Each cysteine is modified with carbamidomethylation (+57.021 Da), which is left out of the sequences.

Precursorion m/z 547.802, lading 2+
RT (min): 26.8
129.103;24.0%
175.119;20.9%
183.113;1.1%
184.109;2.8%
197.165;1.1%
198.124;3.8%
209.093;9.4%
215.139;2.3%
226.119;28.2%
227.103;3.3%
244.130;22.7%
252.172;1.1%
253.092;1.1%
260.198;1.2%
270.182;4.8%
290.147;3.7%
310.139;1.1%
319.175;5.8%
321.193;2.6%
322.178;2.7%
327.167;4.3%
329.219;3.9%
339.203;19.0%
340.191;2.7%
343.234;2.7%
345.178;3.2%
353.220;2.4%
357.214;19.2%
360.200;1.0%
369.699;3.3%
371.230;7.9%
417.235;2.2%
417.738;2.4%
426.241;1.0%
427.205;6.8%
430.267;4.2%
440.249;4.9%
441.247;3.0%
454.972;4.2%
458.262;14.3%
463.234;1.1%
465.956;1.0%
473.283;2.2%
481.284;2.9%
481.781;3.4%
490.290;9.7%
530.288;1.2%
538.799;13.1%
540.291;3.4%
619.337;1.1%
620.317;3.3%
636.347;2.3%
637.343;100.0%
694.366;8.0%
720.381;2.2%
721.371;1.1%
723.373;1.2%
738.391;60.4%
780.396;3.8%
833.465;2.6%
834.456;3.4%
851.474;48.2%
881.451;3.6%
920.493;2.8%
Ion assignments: y1 at 175.119, y2 at 290.147, y3 at 427.205, y4 at 540.291, y5 at 637.343, y5²⁺ at 319.175, y6 at 738.391, y6²⁺ at 369.699, y7 at 851.474, y7²⁺ at 426.241, y8²⁺ at 490.290, b2 at 244.130, b3 at 357.214, b4 at 458.262, b8 at 920.493, y5-H2O at 619.337, y5-NH3 at 620.317, y6-H2O at 720.381, y6-NH3 at 721.371, y7-H2O at 833.465, y7-NH3 at 834.456, y7-H2O²⁺ at 417.235, y8-H2O²⁺ at 481.284, b2-H2O at 226.119, b2-NH3 at 227.103, b3-H2O at 339.203, b3-NH3 at 340.191, b4-H2O at 440.249, a3 at 329.219, a4 at 430.267, prec-H2O²⁺ at 538.799, int LT at 215.139, int HD at 253.092, int KLT at 343.234, int PIHD at 463.234, y8-H2O²⁺+i at 481.781
Match: DKLTPIHDR
Match probability: 99%
Mods: none | Formula: C47H79N15O15 | Monoisotopic mass: 1093.5880 Da | Bond coverage: 8 of 8 | Protein's organism: Homo sapiens | Neutral mass: 1093.589 Da | Order taken from the database: none

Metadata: The origin of the sample is Homo sapiens. Peptide fragmentation: HCD.